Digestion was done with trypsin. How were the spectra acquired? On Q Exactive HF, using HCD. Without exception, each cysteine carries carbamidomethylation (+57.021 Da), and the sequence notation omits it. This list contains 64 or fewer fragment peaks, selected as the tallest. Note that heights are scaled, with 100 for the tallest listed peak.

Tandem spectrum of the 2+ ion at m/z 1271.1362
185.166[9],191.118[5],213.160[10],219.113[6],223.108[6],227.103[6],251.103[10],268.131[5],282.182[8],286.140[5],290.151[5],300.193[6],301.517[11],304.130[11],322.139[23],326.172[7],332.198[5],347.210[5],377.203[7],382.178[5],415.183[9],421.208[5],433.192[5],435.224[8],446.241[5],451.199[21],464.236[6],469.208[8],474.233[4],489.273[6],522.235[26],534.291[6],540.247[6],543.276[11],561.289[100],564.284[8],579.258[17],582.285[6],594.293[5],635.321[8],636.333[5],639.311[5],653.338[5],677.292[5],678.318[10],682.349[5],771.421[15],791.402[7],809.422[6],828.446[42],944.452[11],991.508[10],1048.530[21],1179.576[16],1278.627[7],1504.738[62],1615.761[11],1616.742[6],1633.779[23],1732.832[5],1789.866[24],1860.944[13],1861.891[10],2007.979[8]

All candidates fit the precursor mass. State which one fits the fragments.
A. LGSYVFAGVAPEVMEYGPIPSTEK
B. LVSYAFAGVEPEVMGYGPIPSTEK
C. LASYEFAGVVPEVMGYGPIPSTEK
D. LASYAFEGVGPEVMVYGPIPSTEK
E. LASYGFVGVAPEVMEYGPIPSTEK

B fits best.

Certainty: 0.99
Peak assignments: 377.20 y3 +TEK, 464.24 y4 +S, 561.29 y5 +P, 771.42 y7 +PI, 828.45 y8 +G, 991.51 y9 +Y, 1048.53 y10 +G, 1179.58 y11 +M, 1278.63 y12 +V, 1504.74 y14 +PE, 1633.78 y15 +E, 1732.83 y16 +V, 1789.87 y17 +G, 2007.98 y19 +FA, 213.16 b2 +LV, 300.19 b3 +S, 534.29 b5 +YA, 809.42 b8 +FAG, 543.28 y5-H2O, 1615.76 y15-H2O, 1616.74 y15-NH3, 282.18 b3-H2O, 791.40 b8-H2O, 185.17 a2, 191.12 int(AF-CO), 219.11 int(AF), 223.11 int(SY-CO), 227.10 int(EP), 251.10 int(SY), 268.13 int(GVE-H2O), 286.14 int(GVE), 290.15 int(AFA), 304.13 int(SYA-H2O), 322.14 int(SYA), 326.17 int(VEP), 382.18 int(YAF), 415.18 int(PSTE), 421.21 int(VSYA), 451.20 int(VMGY), 469.21 int(SYAF), 677.29 int(PEVMGY)